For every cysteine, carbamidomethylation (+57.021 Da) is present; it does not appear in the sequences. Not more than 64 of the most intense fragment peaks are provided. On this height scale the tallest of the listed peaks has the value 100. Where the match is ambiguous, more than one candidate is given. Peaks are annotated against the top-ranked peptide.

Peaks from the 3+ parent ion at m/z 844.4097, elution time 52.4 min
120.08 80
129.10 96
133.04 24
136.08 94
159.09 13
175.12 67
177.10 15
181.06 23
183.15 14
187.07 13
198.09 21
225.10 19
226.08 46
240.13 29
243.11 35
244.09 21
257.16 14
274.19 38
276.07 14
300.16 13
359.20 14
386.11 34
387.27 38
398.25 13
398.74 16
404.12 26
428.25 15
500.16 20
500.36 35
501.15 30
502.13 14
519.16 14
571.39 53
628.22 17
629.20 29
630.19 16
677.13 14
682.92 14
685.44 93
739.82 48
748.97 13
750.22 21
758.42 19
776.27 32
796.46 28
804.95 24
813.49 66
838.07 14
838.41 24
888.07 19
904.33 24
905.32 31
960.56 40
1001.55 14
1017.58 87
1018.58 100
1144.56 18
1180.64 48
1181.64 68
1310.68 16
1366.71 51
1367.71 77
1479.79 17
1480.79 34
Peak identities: [(175.12, "y1"), (274.19, "y2"), (387.27, "y3"), (500.36, "y4"), (571.39, "y5"), (685.44, "y6"), (813.49, "y7"), (960.56, "y8"), (1017.58, "y9"), (1180.64, "y10"), (1366.71, "y12"), (1479.79, "y13"), (244.09, "b2"), (404.12, "b3"), (257.16, "y2-NH3"), (796.46, "y7-NH3"), (226.08, "b2-H2O"), (386.11, "b3-H2O"), (501.15, "b4-H2O"), (838.41, "prec-H2O³⁺"), (187.07, "int(GE)"), (243.11, "int(QN)"), (276.07, "int(CD)"), (300.16, "int(LGE)"), (428.25, "int(EKLG)"), (120.08, "imm. F"), (133.04, "imm. C(cam)"), (136.08, "imm. Y"), (1018.58, "y9+i"), (1181.64, "y10+i"), (1367.71, "y12+i")]
Candidates, best first: {"[+27.9949]-TNCDLYEKLGEYGFQNAILVR": 0.85}
Monoisotopic mass: 2530.2162 Da
Precursor mass error: -3.5 ppm
Source protein: Albumin (Alb, P07724)
Position in protein: 414-434
Organism: Mus musculus
Neutral mass: 2530.207 Da

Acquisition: The sample was sourced from Mus musculus. Protease: trypsin. The peptide ions were fragmented by HCD; the mass spectrometer was Orbitrap Eclipse.